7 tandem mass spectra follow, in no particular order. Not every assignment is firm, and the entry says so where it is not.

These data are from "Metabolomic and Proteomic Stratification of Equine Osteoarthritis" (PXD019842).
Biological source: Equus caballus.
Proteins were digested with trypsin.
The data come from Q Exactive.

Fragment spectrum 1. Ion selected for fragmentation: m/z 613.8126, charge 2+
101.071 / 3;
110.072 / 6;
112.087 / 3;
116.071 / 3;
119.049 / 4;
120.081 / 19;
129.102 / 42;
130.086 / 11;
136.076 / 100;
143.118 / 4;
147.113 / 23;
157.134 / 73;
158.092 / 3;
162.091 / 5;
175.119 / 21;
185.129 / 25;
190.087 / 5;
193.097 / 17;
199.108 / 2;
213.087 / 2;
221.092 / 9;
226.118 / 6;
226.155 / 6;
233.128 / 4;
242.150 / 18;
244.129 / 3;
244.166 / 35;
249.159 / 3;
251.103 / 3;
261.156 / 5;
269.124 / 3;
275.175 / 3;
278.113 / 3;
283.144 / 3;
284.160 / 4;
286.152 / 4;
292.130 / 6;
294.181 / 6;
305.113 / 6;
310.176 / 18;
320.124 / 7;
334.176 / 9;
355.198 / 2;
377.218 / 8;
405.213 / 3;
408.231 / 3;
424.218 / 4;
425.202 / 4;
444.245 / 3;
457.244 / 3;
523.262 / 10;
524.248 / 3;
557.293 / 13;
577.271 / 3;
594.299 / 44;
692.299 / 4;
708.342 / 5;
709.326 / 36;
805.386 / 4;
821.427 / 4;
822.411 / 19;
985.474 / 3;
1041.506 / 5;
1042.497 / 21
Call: AIGYLN[Deamidated]AGYQR
Confidence: 99%
Also possible: none found
Modified residues: deamidation on N6 | Chemical formula: C55H83N15O17 | Precursor error: +1.2 ppm | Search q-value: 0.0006
Interpreted peaks: y1+ 175.119 | y4+ 523.262 | y5+ 594.299 | y6+ 709.326 | y7+ 822.411 | y8+ 985.474 | y9+ 1042.497 | b2+ 185.129 | b3+ 242.150 | b4+ 405.213 | y1-NH3+ 158.092 | y2-NH3+ 286.152 | y5-NH3+ 577.271 | y6-NH3+ 692.299 | y7-NH3+ 805.386 | a2+ 157.134 | a4+ 377.218 | int GY-CO 193.097 | int GY 221.092 | int YQ 292.130 | int IGY 334.176 | immonium Q 101.071 | immonium R-NH3 112.087 | immonium Y 136.076

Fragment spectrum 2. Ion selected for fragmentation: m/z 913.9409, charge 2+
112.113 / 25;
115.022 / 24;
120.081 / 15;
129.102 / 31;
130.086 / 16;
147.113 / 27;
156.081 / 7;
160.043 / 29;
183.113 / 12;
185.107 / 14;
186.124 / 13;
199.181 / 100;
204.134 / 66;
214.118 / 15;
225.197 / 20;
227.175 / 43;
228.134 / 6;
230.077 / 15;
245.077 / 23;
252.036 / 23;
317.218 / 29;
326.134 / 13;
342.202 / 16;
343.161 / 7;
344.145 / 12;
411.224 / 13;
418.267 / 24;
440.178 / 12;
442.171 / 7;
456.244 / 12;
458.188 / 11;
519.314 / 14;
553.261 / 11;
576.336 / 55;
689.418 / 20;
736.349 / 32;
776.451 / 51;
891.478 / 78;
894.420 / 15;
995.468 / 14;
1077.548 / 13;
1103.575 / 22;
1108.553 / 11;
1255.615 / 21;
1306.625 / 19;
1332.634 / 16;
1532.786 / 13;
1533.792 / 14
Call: EDVNIFLTGTPDDYVK as its M+1 isotope
Confidence: 90%
Also possible: none found
Modified residues: none | Chemical formula: C82H124N18O29 | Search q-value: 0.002
Interpreted peaks: y1+ 147.113 | y6+ 736.349 | y8+ 894.420 | y9+ 995.468 | y10+ 1108.553 | y11+ 1255.615 | b2+ 245.077 | b3+ 344.145 | b4+ 458.188 | y1-H2O+ 129.102 | y1-NH3+ 130.086 | b3-H2O+ 326.134 | b4-H2O+ 440.178 | b5-H2O+ 553.261 | immonium F 120.081

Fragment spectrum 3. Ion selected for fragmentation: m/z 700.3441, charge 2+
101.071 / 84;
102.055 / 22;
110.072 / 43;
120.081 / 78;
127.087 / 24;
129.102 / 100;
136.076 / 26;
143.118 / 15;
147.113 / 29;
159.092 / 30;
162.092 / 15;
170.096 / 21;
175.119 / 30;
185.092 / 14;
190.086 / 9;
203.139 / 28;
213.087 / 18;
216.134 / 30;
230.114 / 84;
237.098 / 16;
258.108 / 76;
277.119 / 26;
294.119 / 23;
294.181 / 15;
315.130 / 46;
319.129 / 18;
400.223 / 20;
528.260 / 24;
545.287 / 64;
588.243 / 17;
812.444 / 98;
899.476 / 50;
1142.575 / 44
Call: [Carbamidomethyl]-AEGWSPAVPC[Carbamidomethyl]LR
Confidence: 55%
Also possible: AE[Carbamidomethyl]GWSPAVPC[Carbamidomethyl]LR (confidence 15%)
The fragments leave the site open.
Interpreted peaks (best match): y1+ 175.119 | y4+ 545.287 | y7+ 812.444 | y8+ 899.476 | y10+ 1142.575 | b2+ 258.108 | b3+ 315.130 | b5+ 588.243 | y4-NH3+ 528.260 | a1+ 101.071 | a2+ 230.114 | int SP 185.092 | immonium E 102.055 | immonium W 159.092

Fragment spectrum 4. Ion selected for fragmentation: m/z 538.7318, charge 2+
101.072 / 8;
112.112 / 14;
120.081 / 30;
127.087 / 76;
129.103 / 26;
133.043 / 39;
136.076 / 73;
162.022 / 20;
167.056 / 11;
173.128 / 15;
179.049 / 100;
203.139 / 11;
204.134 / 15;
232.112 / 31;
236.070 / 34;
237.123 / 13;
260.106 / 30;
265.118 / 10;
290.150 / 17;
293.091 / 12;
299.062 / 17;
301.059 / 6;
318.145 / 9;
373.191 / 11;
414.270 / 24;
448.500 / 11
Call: C[Carbamidomethyl]VLFTYGGC[Carbamidomethyl]
Confidence: 98%
Also possible: none found
Modified residues: carbamidomethylation on C1 and carbamidomethylation on C9 | Chemical formula: C47H69N11O14S2 | Precursor error: +2.2 ppm | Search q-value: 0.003
Interpreted peaks: y1+ 179.049 | y2+ 236.070 | y3+ 293.091 | b2+ 260.106 | b3+ 373.191 | a1+ 133.043 | a2+ 232.112 | int TY-CO 237.123 | int TY 265.118 | immonium F 120.081 | immonium Y 136.076

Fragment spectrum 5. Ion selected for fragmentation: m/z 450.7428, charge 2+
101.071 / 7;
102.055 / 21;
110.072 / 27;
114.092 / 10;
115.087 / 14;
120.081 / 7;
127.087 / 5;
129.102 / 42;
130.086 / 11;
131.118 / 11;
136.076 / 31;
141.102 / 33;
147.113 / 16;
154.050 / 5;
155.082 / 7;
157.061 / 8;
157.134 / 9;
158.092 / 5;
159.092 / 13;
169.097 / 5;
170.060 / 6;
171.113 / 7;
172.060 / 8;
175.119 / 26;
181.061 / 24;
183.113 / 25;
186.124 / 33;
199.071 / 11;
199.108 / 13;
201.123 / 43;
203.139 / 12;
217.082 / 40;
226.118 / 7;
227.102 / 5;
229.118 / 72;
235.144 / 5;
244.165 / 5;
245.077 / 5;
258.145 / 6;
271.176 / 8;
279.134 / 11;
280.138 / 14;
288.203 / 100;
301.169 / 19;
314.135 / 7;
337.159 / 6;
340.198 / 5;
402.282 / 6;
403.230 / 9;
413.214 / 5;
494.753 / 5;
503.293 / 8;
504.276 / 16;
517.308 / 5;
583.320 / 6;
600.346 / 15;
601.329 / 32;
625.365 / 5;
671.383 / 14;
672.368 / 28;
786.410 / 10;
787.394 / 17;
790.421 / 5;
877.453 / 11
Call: LDAPTN[Deamidated]LR
Confidence: 90%
Also possible: none found
Modified residues: deamidation on N6 | Chemical formula: C38H65N11O14 | Precursor error: -0.2 ppm
Interpreted peaks: y1+ 175.119 | y2+ 288.203 | y3+ 403.230 | y4+ 504.276 | y5+ 601.329 | y5++ 301.169 | y6+ 672.368 | y7+ 787.394 | b2+ 229.118 | y1-NH3+ 158.092 | y2-NH3+ 271.176 | y5-H2O+ 583.320 | a2+ 201.123 | int PTN[Deamidated] 314.135

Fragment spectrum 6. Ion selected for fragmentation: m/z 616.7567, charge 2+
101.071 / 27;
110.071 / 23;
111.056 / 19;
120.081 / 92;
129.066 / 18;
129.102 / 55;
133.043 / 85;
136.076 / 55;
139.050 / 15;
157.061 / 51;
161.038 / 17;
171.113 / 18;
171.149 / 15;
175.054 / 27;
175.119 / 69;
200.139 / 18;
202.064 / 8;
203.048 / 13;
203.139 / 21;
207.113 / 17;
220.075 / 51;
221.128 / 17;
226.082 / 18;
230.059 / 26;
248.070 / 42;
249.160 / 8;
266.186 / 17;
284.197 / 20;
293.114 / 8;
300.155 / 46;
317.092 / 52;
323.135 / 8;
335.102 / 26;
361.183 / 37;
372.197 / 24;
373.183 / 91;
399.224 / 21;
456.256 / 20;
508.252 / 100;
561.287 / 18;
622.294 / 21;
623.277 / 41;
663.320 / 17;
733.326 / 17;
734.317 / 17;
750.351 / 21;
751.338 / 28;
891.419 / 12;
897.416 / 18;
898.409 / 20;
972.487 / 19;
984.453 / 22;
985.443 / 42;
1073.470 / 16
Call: C[Carbamidomethyl]SSFQN[Deamidated]FGER
Confidence: 95%
Also possible: none found
Modified residues: carbamidomethylation on C1 and deamidation on N6 | Chemical formula: C51H73N15O19S | Precursor error: +4.9 ppm | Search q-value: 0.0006
Interpreted peaks: y1+ 175.119 | y3+ 361.183 | y4+ 508.252 | y5+ 623.277 | y6+ 751.338 | y7+ 898.409 | y8+ 985.443 | b2+ 248.070 | b3+ 335.102 | y6-H2O+ 733.326 | y6-NH3+ 734.317 | b2-H2O+ 230.059 | b3-H2O+ 317.092 | a1+ 133.043 | a2+ 220.075 | immonium Q 101.071 | immonium F 120.081

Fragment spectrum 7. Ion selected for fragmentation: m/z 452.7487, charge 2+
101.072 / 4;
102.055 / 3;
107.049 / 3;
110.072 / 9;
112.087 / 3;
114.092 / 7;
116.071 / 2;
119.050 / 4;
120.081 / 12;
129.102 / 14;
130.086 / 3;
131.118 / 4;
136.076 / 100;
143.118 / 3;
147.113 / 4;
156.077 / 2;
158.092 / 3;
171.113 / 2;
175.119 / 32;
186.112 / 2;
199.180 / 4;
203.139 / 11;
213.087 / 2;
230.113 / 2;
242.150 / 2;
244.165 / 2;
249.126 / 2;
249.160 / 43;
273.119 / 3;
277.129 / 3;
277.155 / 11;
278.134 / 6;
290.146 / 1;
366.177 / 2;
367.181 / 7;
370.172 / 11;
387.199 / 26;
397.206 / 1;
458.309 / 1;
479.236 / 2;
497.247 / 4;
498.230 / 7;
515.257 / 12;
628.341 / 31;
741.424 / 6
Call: YLIQPDR
Confidence: 99%
Also possible: none found
Modified residues: none | Chemical formula: C41H65N11O12 | Precursor error: +1.6 ppm | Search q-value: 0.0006
Interpreted peaks: y1+ 175.119 | y2+ 290.146 | y3+ 387.199 | y4+ 515.257 | y5+ 628.341 | y6+ 741.424 | b2+ 277.155 | y1-NH3+ 158.092 | y2-NH3+ 273.119 | y3-NH3+ 370.172 | y4-H2O+ 497.247 | y4-NH3+ 498.230 | y4-H2O++ 249.126 | a2+ 249.160 | int PD 213.087 | int IQ 242.150 | immonium Q 101.072 | immonium R-NH3 112.087 | immonium Y 136.076